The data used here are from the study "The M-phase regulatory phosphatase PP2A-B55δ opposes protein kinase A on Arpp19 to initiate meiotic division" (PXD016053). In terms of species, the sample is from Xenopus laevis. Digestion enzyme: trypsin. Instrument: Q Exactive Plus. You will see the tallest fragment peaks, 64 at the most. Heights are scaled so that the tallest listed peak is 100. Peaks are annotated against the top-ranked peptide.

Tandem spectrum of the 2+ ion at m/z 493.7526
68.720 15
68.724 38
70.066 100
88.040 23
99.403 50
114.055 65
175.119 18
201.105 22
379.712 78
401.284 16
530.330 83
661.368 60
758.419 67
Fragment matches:
- 175.119: y1
- 401.284: y3
- 530.330: y4
- 661.368: y5
- 758.419: y6
- 379.712: y6^2+
- 114.055: b1
- 70.066: immonium P
- 88.040: immonium D
What it could be:
1) (ac)-ADPMELLR 99%
Elemental formula: C42H71N11O14S
Calculated mass: 985.4903 Da
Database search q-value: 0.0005